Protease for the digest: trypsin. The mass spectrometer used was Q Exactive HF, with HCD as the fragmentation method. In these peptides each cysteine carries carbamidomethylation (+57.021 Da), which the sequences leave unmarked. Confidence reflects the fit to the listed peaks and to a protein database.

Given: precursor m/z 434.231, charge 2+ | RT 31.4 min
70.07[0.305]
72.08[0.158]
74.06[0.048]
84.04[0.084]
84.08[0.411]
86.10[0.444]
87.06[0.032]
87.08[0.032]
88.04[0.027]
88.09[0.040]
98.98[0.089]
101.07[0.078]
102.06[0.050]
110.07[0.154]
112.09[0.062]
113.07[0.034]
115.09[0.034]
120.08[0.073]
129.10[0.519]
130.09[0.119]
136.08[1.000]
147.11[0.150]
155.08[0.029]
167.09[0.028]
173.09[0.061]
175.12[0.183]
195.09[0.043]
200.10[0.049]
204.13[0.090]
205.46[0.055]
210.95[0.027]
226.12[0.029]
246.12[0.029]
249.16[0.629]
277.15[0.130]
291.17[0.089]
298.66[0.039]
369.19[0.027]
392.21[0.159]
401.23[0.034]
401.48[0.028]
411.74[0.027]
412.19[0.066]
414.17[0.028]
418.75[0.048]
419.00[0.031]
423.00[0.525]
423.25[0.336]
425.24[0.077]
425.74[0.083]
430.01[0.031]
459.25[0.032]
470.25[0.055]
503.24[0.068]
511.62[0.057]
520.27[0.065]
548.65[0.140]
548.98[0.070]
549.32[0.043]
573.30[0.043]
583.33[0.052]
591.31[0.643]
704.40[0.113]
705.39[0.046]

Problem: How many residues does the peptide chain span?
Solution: Number of residues: 8.

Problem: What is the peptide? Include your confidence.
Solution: YLAQTSGK
How sure: 0.99

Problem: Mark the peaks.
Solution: 74.06 imm T, 84.04 imm Q-NH3, 84.08 imm K-NH3, 86.10 imm L/I, 101.07 imm Q, 129.10 y1-H2O, 130.09 y1-NH3, 136.08 imm Y, 147.11 y1, 200.10 int AQ, 204.13 y2, 249.16 a2, 277.15 b2, 291.17 y3, 392.21 y4, 503.24 y5-NH3, 520.27 y5, 573.30 y6-H2O, 591.31 y6, 704.40 y7

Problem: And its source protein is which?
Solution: Glutathione peroxidase 7 (GPX7, Q96SL4), residues 131 to 138.

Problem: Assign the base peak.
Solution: What appears at m/z 136.08 is imm Y, namely the immonium ion of tyrosine.